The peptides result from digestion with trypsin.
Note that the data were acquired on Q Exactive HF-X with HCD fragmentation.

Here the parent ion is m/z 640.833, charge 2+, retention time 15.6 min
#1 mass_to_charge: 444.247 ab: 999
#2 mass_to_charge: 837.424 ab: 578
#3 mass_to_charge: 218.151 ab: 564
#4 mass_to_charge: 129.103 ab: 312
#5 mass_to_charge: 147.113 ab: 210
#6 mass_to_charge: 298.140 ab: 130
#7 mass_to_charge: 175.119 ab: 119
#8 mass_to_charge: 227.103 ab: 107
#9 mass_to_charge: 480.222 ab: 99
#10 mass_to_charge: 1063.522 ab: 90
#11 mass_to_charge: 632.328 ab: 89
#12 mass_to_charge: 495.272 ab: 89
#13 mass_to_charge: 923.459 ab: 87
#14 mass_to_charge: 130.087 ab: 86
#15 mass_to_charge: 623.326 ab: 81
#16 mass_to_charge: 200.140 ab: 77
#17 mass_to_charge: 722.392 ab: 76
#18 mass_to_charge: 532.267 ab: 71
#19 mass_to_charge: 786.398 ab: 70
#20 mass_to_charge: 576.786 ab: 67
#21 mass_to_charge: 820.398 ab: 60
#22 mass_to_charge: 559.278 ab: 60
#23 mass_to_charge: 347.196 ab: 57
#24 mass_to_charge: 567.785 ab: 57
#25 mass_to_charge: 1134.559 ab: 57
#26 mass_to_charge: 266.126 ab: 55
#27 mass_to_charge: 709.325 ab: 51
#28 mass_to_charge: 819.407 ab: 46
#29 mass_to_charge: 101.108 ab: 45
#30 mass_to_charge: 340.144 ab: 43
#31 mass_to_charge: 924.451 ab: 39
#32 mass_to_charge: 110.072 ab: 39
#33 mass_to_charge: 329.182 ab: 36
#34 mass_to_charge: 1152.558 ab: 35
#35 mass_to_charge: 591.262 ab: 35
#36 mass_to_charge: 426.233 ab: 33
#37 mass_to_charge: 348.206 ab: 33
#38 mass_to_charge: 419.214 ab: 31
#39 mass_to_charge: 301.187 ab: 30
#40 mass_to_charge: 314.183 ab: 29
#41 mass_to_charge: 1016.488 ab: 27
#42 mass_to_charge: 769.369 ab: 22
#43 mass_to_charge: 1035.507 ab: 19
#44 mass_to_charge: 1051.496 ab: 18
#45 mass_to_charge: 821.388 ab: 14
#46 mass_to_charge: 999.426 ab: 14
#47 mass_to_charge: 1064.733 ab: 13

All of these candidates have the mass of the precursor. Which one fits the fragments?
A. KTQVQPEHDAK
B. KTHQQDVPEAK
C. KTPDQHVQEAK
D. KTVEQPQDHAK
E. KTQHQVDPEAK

E, sequence KTQHQVDPEAK. Counting the matched b and y ions gives 10 for A, 16 for B, 10 for C, 9 for D and 19 for E.

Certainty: secure
Ions assigned: 101.108 [a1]; 110.072 [immonium H]; 129.103 [y1-H2O]; 130.087 [y1-NH3]; 147.113 [y1]; 200.140 [y2-H2O]; 218.151 [y2]; 227.103 [int(PE)]; 266.126 [int(QH)]; 298.140 [int(PEA)]; 329.182 [y3-H2O]; 347.196 [y3]; 419.214 [b7++]; 426.233 [y4-H2O]; 444.247 [y4]; 480.222 [int(HQVD)]; 495.272 [b4]; 532.267 [b9++]; 559.278 [y5]; 567.785 [b10++]; 576.786 [y10++]; 623.326 [b5]; 632.328 [p-NH3++]; 722.392 [b6]; 769.369 [y7-NH3]; 786.398 [y7]; 819.407 [b7-H2O]; 820.398 [b7-NH3]; 837.424 [b7]; 923.459 [y8]; 1051.496 [y9]; 1063.522 [b9]; 1134.559 [b10]; 1152.558 [y10]